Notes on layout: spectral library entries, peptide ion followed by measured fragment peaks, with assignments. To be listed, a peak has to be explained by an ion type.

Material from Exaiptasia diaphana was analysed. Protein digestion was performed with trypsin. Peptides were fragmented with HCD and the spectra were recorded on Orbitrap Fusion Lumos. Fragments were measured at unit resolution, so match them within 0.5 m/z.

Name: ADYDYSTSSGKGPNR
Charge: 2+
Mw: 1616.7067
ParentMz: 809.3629
Mz: [136.1, 159.0, 175.2, 187.1, 350.1, 386.2, 443.2, 444.2, 465.2, 466.2, 495.9, 568.4, 571.3, 577.5, 600.2, 628.3, 634.7, 697.3, 698.4, 715.4, 716.5, 773.7, 802.3, 803.3, 903.4, 904.4, 972.4, 990.4, 991.4, 1153.5, 1154.4, 1268.5, 1269.4]
rel_int: [503, 65, 84, 150, 104, 92, 396, 84, 347, 65, 173, 75, 85, 413, 140, 321, 182, 91, 98, 305, 605, 85, 423, 183, 500, 219, 95, 1000, 457, 359, 203, 150, 95]
ion: ["imm(Y)", "a2", "y1", "b2", "b3", "y3", "y4", "y4 M+1", "b4", "b4 M+1", "y10++", "y11-H2O++", "y5", "y11++", "a5", "y6 or b5", "y12++", "b6-H2O", "y7-NH3", "y7", "y13++", "y14++", "y8", "y8 M+1", "y9", "y9 M+1", "b9-H2O or y10-H2O", "y10", "y10 M+1", "y11", "y11 M+1", "y12", "y12 M+1"]
P(correct): 99%

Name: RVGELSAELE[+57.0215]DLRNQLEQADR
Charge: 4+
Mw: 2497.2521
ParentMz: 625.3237
Mz: [129.1, 157.2, 175.2, 256.2, 272.2, 489.2, 555.3, 618.1, 642.3, 679.5, 713.4, 714.3, 748.5, 772.5, 828.6, 842.4, 843.3, 884.6, 893.5, 929.4]
rel_int: [437, 247, 270, 358, 329, 243, 312, 303, 249, 691, 480, 284, 383, 1000, 720, 477, 293, 456, 432, 341]
ion: ["a1", "b3++ or y1-H2O", "y1", "b2", "y2-H2O", "y4", "b5", "y5", "b6", "y11++", "b7", "b7 M+1", "y19+++", "y12++", "y13++", "b8", "b8 M+1", "b15++", "y14++", "y15++"]
P(correct): 85%
Could also be: RVGELSAELED[+57.0215]LRNQLEQADR, 5%